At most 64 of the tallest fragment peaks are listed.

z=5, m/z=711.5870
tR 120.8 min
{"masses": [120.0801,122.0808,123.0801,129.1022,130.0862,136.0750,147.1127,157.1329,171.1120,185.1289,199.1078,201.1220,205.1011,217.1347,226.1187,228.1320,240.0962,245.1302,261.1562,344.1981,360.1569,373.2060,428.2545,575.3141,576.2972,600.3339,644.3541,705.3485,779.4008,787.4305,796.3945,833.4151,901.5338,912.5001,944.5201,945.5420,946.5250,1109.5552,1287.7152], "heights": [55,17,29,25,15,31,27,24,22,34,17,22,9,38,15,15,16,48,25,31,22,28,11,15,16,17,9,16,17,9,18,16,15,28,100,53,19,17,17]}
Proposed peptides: {"LAATAFISQGVPVHLFSDITPTPFVPYTVSHLK": "weak"}
Ions assigned: 120.0801 -> Imm-F, 129.1022 -> y1-18, 130.0862 -> y1-17, 136.0750 -> Imm-Y, 147.1127 -> y1, 157.1329 -> a2, 185.1289 -> b2, 344.1981 -> int PFV, 428.2545 -> b5, 575.3141 -> b6, 644.3541 -> y11^2, 944.5201 -> y8, 1287.7152 -> y11

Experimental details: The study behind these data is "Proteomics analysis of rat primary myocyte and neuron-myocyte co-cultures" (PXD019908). This one is from Rattus norvegicus. The enzyme used for digestion was trypsin. The mass spectrometer was Q Exactive.